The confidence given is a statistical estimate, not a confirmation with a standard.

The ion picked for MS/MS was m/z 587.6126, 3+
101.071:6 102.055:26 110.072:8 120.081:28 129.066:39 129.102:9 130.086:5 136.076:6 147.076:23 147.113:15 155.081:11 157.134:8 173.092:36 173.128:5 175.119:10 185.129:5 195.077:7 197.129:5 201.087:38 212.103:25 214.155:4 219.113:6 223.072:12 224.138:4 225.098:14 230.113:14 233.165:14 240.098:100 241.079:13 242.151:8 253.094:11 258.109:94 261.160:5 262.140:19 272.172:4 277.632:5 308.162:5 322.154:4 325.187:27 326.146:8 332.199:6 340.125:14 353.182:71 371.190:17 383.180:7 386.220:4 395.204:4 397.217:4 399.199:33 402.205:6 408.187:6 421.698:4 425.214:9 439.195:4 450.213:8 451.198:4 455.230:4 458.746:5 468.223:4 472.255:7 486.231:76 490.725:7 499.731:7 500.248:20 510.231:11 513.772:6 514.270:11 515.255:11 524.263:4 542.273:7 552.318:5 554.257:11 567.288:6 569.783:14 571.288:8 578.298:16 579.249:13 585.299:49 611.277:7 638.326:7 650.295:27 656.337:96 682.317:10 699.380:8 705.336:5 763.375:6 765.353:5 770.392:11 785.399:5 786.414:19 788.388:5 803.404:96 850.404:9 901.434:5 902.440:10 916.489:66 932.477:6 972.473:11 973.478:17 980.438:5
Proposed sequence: PGGNVEGATQSLAEQM(ox)R
Chance of being right: 0.90
Calculated monoisotopic mass: 1759.8159 Da
Precursor mass error: +0.0 ppm
Bonds covered: 13 of 16
Source protein: Sequestosome-1 (SQSTM1, Q13501)
Location: 296-312
Organism: Homo sapiens
Measured neutral mass: 1759.816 Da
Order not shown by the fragments: P1-G2, T9-Q10, A13-E14
Ion assignments:
175.119: y1 +R
322.154: y2 +M(ox)
450.213: y3 +Q
650.295: y5 +AE
763.375: y6 +L
850.404: y7 +S
155.081: b2 +PG
212.103: b3 +G
326.146: b4 +N
425.214: b5 +V
554.257: b6 +E
611.277: b7 +G
682.317: b8 +A
515.255: y4-CH4SO
699.380: y6-CH4SO
786.414: y7-CH4SO
408.187: b5-NH3
765.353: b9-H2O
980.438: b11-H2O
397.217: a5
101.071: Imm-Q
102.055: Imm-E

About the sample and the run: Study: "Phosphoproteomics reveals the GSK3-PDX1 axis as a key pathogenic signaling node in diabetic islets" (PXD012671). Organisms in this study: Homo sapiens and Mus musculus. Experimental condition: material: pancreatic islets. The sample was digested using trypsin. Setup: Q Exactive, HCD.